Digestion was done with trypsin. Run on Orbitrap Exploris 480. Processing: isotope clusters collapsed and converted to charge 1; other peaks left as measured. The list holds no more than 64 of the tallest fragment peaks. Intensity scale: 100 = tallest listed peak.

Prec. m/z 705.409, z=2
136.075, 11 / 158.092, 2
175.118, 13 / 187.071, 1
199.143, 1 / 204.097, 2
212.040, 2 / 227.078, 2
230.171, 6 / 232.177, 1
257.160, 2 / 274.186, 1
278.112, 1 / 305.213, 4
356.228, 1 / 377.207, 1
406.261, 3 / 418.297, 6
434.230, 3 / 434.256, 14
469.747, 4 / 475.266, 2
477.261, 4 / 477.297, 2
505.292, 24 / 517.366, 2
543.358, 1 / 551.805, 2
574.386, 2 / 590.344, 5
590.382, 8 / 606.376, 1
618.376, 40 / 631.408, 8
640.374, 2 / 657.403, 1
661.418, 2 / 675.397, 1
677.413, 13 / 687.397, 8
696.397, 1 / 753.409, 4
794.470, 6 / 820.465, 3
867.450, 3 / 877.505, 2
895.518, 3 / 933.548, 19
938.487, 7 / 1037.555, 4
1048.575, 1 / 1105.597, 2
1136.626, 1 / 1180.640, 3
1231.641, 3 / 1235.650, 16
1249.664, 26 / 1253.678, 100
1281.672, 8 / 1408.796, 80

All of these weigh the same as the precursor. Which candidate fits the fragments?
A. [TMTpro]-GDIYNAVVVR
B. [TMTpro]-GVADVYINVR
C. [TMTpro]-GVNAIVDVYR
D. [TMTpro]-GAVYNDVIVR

Which one? A, [TMTpro]-GDIYNAVVVR.

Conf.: 99%
Assignments:
m/z 933.548: y8
m/z 175.118: y1
m/z 136.075: immonium Y
m/z 938.487: b6
m/z 590.344: b3
m/z 1037.555: b7
m/z 477.261: b2
m/z 753.409: b4
m/z 305.213: whole tag
m/z 820.465: y7
m/z 867.450: b5
m/z 158.092: y1-NH3
m/z 640.374: y6-NH3
m/z 257.160: y2-NH3
m/z 543.358: y5
m/z 657.403: y6
m/z 274.186: y2
m/z 356.228: y3-NH3
m/z 696.397: precursor-H2O++
m/z 1136.626: b8
m/z 1048.575: y9